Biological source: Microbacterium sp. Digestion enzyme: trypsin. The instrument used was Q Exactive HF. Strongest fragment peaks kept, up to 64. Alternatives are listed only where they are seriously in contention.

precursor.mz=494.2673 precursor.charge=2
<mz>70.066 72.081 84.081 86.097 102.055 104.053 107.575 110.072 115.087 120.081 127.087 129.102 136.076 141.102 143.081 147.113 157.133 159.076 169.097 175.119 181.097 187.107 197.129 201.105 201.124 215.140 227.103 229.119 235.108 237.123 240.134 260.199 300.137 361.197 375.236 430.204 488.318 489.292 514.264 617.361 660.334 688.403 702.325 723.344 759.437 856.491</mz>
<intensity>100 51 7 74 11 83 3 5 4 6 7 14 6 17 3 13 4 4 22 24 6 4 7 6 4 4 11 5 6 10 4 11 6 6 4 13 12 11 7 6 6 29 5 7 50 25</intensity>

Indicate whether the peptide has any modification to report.
Modifications to report: none.

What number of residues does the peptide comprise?
A total of 9 residues.

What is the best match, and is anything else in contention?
{"MPAAEISLR": "99%"}

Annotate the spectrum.
70.066 -> imm(P) | 86.097 -> imm(L/I) | 102.055 -> imm(E) | 104.053 -> imm(M) | 115.087 -> AA-CO internal | 141.102 -> PA-CO internal | 143.081 -> AA internal | 169.097 -> PA internal | 175.119 -> y1 | 201.105 -> a2 | 201.124 -> IS internal | 240.134 -> PAA internal | 300.137 -> b3 | 375.236 -> y3 | 488.318 -> y4 | 617.361 -> y5 | 688.403 -> y6 | 759.437 -> y7 | 856.491 -> y8